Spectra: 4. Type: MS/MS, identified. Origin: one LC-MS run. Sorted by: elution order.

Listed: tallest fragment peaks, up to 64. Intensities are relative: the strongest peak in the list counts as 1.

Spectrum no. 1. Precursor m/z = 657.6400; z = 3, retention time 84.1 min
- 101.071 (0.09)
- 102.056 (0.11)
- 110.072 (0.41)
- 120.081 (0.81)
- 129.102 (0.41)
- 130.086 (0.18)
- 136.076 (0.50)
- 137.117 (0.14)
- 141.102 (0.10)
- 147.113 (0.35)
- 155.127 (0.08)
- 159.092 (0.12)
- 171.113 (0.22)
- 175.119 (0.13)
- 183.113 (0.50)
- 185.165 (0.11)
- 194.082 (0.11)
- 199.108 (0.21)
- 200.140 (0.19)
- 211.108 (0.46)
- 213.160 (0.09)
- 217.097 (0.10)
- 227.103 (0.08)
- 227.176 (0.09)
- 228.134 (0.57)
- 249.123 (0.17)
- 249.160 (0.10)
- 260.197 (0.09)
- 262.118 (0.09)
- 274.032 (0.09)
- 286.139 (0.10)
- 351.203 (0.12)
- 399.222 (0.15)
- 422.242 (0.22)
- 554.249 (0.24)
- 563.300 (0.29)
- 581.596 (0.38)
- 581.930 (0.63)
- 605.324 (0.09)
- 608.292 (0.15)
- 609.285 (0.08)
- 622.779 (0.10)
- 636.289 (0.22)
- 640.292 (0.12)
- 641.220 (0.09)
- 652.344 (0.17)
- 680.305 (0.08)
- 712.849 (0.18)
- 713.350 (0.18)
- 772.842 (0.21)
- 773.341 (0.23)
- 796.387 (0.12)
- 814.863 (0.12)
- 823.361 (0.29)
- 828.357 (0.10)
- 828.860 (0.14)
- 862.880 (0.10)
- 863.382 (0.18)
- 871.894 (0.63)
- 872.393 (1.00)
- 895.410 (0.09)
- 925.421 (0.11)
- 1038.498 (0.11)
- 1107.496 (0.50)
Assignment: LNPTWNHPDQDTEAGFK via the M+1 peak, strong
Mods: none
Protein match: MYG1 exonuclease (MYG1, Q9HB07)
Taxon: Homo sapiens
Measured neutral mass: 1969.898 Da (M+1 peak)
Peak assignments:
- 101.071 (0.09) immonium Q
- 102.056 (0.11) immonium E
- 110.072 (0.41) immonium H
- 120.081 (0.81) immonium F
- 129.102 (0.41) y1-18
- 130.086 (0.18) y1-17
- 136.076 (0.50) n/a
- 137.117 (0.14) n/a
- 141.102 (0.10) n/a
- 147.113 (0.35) y1
- 155.127 (0.08) n/a
- 159.092 (0.12) immonium W
- 171.113 (0.22) internal-PT-28
- 175.119 (0.13) n/a
- 183.113 (0.50) n/a
- 185.165 (0.11) n/a
- 194.082 (0.11) n/a
- 199.108 (0.21) internal-PT
- 200.140 (0.19) a2
- 211.108 (0.46) b2-17
- 213.160 (0.09) n/a
- 217.097 (0.10) n/a
- 227.103 (0.08) n/a
- 227.176 (0.09) n/a
- 228.134 (0.57) b2
- 249.123 (0.17) n/a
- 249.160 (0.10) n/a
- 260.197 (0.09) n/a
- 262.118 (0.09) n/a
- 274.032 (0.09) n/a
- 286.139 (0.10) n/a
- 351.203 (0.12) y3
- 399.222 (0.15) n/a
- 422.242 (0.22) y4
- 554.249 (0.24) y10^2
- 563.300 (0.29) n/a
- 581.596 (0.38) y15^3
- 581.930 (0.63) y15^3 iso1
- 605.324 (0.09) n/a
- 608.292 (0.15) n/a
- 609.285 (0.08) n/a
- 622.779 (0.10) y11^2
- 636.289 (0.22) internal-PTWNH
- 640.292 (0.12) n/a
- 641.220 (0.09) n/a
- 652.344 (0.17) n/a
- 680.305 (0.08) n/a
- 712.849 (0.18) n/a
- 713.350 (0.18) n/a
- 772.842 (0.21) y13^2
- 773.341 (0.23) y13^2 iso1
- 796.387 (0.12) n/a
- 814.863 (0.12) y14-17^2
- 823.361 (0.29) y14^2
- 828.357 (0.10) n/a
- 828.860 (0.14) n/a
- 862.880 (0.10) y15-18^2
- 863.382 (0.18) y15-17^2
- 871.894 (0.63) y15^2
- 872.393 (1.00) y15^2 iso1
- 895.410 (0.09) y8
- 925.421 (0.11) n/a
- 1038.498 (0.11) n/a
- 1107.496 (0.50) y10

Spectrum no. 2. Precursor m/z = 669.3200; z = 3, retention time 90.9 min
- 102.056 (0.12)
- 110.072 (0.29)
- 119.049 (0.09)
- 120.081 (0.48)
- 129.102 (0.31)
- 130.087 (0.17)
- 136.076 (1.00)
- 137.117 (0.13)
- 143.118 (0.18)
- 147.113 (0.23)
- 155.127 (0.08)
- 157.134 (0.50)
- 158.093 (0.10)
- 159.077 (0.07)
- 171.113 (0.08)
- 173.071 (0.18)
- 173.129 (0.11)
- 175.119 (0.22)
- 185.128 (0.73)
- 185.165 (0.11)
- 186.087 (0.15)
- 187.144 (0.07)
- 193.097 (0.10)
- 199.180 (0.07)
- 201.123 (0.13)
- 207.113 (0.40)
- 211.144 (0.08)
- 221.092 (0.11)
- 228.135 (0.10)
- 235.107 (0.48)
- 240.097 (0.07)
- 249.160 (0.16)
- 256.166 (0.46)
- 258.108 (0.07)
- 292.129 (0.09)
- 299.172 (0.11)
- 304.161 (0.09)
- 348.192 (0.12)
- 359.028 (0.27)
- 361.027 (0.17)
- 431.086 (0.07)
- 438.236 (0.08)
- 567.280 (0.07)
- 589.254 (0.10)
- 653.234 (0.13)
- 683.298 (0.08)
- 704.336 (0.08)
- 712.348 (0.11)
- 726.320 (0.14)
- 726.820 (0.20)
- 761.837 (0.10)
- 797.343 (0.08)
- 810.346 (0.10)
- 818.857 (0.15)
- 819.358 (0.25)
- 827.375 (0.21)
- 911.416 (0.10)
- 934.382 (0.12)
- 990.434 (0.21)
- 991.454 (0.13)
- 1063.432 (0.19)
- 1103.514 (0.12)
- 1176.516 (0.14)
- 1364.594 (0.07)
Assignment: IAALNASSTIEDDHEGSFK via the M+1 peak, strong
Mods: none
Protein match: Calcineurin-binding protein cabin-1 (CABIN1, Q9Y6J0)
Taxon: Homo sapiens
Measured neutral mass: 2004.938 Da (M+1 peak)
Peak assignments:
- 102.056 (0.12) immonium E
- 110.072 (0.29) immonium H
- 119.049 (0.09) n/a
- 120.081 (0.48) immonium F
- 129.102 (0.31) y1-18
- 130.087 (0.17) y1-17
- 136.076 (1.00) n/a
- 137.117 (0.13) n/a
- 143.118 (0.18) n/a
- 147.113 (0.23) y1
- 155.127 (0.08) n/a
- 157.134 (0.50) a2
- 158.093 (0.10) n/a
- 159.077 (0.07) n/a
- 171.113 (0.08) n/a
- 173.071 (0.18) n/a
- 173.129 (0.11) n/a
- 175.119 (0.22) n/a
- 185.128 (0.73) b2
- 185.165 (0.11) n/a
- 186.087 (0.15) n/a
- 187.144 (0.07) n/a
- 193.097 (0.10) n/a
- 199.180 (0.07) n/a
- 201.123 (0.13) n/a
- 207.113 (0.40) n/a
- 211.144 (0.08) n/a
- 221.092 (0.11) n/a
- 228.135 (0.10) n/a
- 235.107 (0.48) n/a
- 240.097 (0.07) n/a
- 249.160 (0.16) n/a
- 256.166 (0.46) b3
- 258.108 (0.07) n/a
- 292.129 (0.09) internal-GSF
- 299.172 (0.11) internal-ALN
- 304.161 (0.09) n/a
- 348.192 (0.12) n/a
- 359.028 (0.27) n/a
- 361.027 (0.17) n/a
- 431.086 (0.07) n/a
- 438.236 (0.08) y4
- 567.280 (0.07) y5
- 589.254 (0.10) n/a
- 653.234 (0.13) n/a
- 683.298 (0.08) n/a
- 704.336 (0.08) y6
- 712.348 (0.11) n/a
- 726.320 (0.14) y13^2
- 726.820 (0.20) y13^2 iso1
- 761.837 (0.10) y14^2
- 797.343 (0.08) n/a
- 810.346 (0.10) y15-17^2
- 818.857 (0.15) y15^2
- 819.358 (0.25) y7
- 827.375 (0.21) n/a
- 911.416 (0.10) n/a
- 934.382 (0.12) y8
- 990.434 (0.21) n/a
- 991.454 (0.13) n/a
- 1063.432 (0.19) y9
- 1103.514 (0.12) n/a
- 1176.516 (0.14) y10
- 1364.594 (0.07) y12

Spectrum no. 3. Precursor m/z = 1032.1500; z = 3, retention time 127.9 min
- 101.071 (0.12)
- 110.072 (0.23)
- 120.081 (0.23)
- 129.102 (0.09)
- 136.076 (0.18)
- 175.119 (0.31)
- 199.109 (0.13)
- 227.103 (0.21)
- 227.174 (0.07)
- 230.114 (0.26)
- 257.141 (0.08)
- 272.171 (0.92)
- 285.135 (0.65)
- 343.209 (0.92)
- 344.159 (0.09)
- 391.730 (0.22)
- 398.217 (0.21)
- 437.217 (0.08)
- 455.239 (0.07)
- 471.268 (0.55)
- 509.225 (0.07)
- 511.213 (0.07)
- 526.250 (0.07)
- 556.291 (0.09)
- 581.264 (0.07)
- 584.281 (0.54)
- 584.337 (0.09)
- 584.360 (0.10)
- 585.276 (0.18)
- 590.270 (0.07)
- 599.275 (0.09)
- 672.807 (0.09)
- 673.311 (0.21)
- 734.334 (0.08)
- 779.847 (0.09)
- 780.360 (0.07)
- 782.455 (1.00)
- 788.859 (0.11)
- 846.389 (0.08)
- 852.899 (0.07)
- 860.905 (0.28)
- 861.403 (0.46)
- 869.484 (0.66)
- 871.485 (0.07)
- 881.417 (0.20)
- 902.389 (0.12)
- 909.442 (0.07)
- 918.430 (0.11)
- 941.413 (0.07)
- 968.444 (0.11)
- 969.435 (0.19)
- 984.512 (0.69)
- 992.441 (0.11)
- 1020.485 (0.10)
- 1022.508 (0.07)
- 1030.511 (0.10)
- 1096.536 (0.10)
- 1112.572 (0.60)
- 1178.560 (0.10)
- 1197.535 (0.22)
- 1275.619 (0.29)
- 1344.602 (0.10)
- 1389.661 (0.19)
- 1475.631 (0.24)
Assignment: FHLGEPEASTQFMTQNYQDSPTLQAPR via the M+1 peak, strong
Mods: none
Protein match: Phosphatidylethanolamine-binding protein 4 (PEBP4, Q96S96)
Taxon: Homo sapiens
Measured neutral mass: 3093.428 Da (M+1 peak)
Peak assignments:
- 101.071 (0.12) immonium Q
- 110.072 (0.23) immonium H
- 120.081 (0.23) immonium F
- 129.102 (0.09) n/a
- 136.076 (0.18) immonium Y
- 175.119 (0.31) y1
- 199.109 (0.13) internal-PT
- 227.103 (0.21) internal-EP
- 227.174 (0.07) n/a
- 230.114 (0.26) internal-TQ
- 257.141 (0.08) a2
- 272.171 (0.92) y2
- 285.135 (0.65) b2
- 343.209 (0.92) y3
- 344.159 (0.09) internal-TQN
- 391.730 (0.22) y7^2
- 398.217 (0.21) b3
- 437.217 (0.08) internal-HLGE
- 455.239 (0.07) b4
- 471.268 (0.55) y4
- 509.225 (0.07) n/a
- 511.213 (0.07) n/a
- 526.250 (0.07) b10-18^2
- 556.291 (0.09) a5
- 581.264 (0.07) n/a
- 584.281 (0.54) b5
- 584.337 (0.09) n/a
- 584.360 (0.10) y5
- 585.276 (0.18) n/a
- 590.270 (0.07) b11-18^2
- 599.275 (0.09) b11^2
- 672.807 (0.09) b12^2
- 673.311 (0.21) b12^2 iso1
- 734.334 (0.08) n/a
- 779.847 (0.09) b14-18^2
- 780.360 (0.07) n/a
- 782.455 (1.00) y7
- 788.859 (0.11) b14^2
- 846.389 (0.08) n/a
- 852.899 (0.07) b15^2
- 860.905 (0.28) n/a
- 861.403 (0.46) n/a
- 869.484 (0.66) y8
- 871.485 (0.07) n/a
- 881.417 (0.20) b8
- 902.389 (0.12) n/a
- 909.442 (0.07) n/a
- 918.430 (0.11) n/a
- 941.413 (0.07) n/a
- 968.444 (0.11) b9
- 969.435 (0.19) n/a
- 984.512 (0.69) y9
- 992.441 (0.11) n/a
- 1020.485 (0.10) n/a
- 1022.508 (0.07) n/a
- 1030.511 (0.10) n/a
- 1096.536 (0.10) n/a
- 1112.572 (0.60) y10
- 1178.560 (0.10) n/a
- 1197.535 (0.22) b11
- 1275.619 (0.29) y11
- 1344.602 (0.10) b12
- 1389.661 (0.19) y12
- 1475.631 (0.24) n/a

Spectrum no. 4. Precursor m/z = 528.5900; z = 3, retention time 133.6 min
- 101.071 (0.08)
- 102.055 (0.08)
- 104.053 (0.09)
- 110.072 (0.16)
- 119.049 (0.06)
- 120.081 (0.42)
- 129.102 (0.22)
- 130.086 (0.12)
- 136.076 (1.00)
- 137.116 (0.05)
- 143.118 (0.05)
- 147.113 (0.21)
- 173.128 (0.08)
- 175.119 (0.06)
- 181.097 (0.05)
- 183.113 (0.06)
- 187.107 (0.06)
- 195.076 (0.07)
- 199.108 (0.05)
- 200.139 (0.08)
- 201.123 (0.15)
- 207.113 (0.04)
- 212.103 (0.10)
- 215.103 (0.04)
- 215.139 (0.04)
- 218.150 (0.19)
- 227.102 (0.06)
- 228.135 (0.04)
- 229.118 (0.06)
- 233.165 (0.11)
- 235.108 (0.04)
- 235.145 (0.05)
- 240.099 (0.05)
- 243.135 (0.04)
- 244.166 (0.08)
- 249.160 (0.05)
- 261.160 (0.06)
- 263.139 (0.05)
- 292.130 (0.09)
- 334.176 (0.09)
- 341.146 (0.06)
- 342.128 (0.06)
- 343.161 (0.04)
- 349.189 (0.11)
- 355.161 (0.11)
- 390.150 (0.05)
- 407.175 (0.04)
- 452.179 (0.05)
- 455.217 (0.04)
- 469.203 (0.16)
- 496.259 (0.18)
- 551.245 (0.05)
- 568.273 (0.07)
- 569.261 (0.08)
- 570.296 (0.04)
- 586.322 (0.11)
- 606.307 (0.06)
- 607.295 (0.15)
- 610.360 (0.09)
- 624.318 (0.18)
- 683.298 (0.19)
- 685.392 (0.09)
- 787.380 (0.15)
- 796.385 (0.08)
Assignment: NPEQVDLYQFMAK via the M+1 peak, strong
Mods: none
Protein match: Methionine--tRNA ligase, cytoplasmic (MARS1, P56192)
Taxon: Homo sapiens
Measured neutral mass: 1582.748 Da (M+1 peak)
Peak assignments:
- 101.071 (0.08) immonium Q
- 102.055 (0.08) immonium E
- 104.053 (0.09) immonium M
- 110.072 (0.16) n/a
- 119.049 (0.06) n/a
- 120.081 (0.42) immonium F
- 129.102 (0.22) y1-18
- 130.086 (0.12) y1-17
- 136.076 (1.00) immonium Y
- 137.116 (0.05) n/a
- 143.118 (0.05) n/a
- 147.113 (0.21) y1
- 173.128 (0.08) n/a
- 175.119 (0.06) n/a
- 181.097 (0.05) n/a
- 183.113 (0.06) n/a
- 187.107 (0.06) internal-VD-28
- 195.076 (0.07) b2-17
- 199.108 (0.05) internal-PE-28
- 200.139 (0.08) y2-18
- 201.123 (0.15) y2-17
- 207.113 (0.04) n/a
- 212.103 (0.10) b2
- 215.103 (0.04) internal-VD
- 215.139 (0.04) n/a
- 218.150 (0.19) y2
- 227.102 (0.06) internal-PE
- 228.135 (0.04) internal-QV
- 229.118 (0.06) internal-DL
- 233.165 (0.11) n/a
- 235.108 (0.04) n/a
- 235.145 (0.05) n/a
- 240.099 (0.05) n/a
- 243.135 (0.04) n/a
- 244.166 (0.08) n/a
- 249.160 (0.05) n/a
- 261.160 (0.06) n/a
- 263.139 (0.05) n/a
- 292.130 (0.09) internal-YQ
- 334.176 (0.09) n/a
- 341.146 (0.06) b3
- 342.128 (0.06) n/a
- 343.161 (0.04) internal-QVD
- 349.189 (0.11) y3
- 355.161 (0.11) internal-PEQ
- 390.150 (0.05) n/a
- 407.175 (0.04) internal-QFM
- 452.179 (0.05) b4-17
- 455.217 (0.04) n/a
- 469.203 (0.16) b4
- 496.259 (0.18) y4
- 551.245 (0.05) b5-17
- 568.273 (0.07) b5
- 569.261 (0.08) internal-PEQVD
- 570.296 (0.04) n/a
- 586.322 (0.11) n/a
- 606.307 (0.06) n/a
- 607.295 (0.15) y5-17
- 610.360 (0.09) n/a
- 624.318 (0.18) y5
- 683.298 (0.19) b6
- 685.392 (0.09) n/a
- 787.380 (0.15) y6
- 796.385 (0.08) b7

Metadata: Source species: Homo sapiens. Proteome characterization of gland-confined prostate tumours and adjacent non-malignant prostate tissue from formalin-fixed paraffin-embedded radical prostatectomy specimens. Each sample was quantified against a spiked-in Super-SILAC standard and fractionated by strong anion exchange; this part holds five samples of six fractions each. Sample conditions: material: prostate tissue, formalin-fixed paraffin-embedded; method: Super-SILAC spike-in standard, SAX fractionation, Q Exactive; extract: whole cell protein extract, FASP digest. enzyme=trypsin. The spectra were recorded with HCD fragmentation.